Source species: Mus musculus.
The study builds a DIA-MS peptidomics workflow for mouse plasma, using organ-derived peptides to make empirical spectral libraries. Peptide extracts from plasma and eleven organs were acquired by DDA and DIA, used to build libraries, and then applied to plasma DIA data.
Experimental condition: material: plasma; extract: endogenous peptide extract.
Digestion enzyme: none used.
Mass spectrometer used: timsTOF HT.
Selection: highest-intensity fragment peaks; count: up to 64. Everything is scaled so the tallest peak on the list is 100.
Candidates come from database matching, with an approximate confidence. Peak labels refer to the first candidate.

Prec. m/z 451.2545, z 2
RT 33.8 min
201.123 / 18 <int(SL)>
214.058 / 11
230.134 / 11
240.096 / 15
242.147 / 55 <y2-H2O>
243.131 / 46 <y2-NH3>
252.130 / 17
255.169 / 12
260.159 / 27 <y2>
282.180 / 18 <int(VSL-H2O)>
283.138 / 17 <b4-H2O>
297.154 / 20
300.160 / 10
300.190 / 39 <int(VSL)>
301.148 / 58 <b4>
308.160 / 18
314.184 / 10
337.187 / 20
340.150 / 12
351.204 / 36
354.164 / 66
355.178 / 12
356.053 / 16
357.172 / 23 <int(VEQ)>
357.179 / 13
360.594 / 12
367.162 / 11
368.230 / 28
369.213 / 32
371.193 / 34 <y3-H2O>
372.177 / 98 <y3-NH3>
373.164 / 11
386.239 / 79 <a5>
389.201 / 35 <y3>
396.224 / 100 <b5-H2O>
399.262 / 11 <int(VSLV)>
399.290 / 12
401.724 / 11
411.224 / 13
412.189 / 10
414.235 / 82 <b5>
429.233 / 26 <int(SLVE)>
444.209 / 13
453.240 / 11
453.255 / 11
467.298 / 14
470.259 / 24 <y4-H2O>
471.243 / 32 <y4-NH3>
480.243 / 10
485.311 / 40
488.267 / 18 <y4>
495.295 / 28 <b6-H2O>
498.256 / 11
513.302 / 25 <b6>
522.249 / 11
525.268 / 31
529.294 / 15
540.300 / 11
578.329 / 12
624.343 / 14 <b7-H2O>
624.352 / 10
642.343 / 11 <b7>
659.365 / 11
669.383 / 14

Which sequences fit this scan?
- GGVSLVEQL (0.98)

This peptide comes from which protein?
Histidine--tRNA ligase, cytoplasmic (Hars1, Q61035), residues 275 to 283.

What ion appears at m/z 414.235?
The peak at m/z 414.235 belongs to b5, i.e. the first 5 residues (GGVSL), charge 1+.

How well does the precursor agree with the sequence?
Taking 451.2531 as the calculated m/z, the error equals +3.1 ppm.

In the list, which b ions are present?
b4, b5, b6 and b7.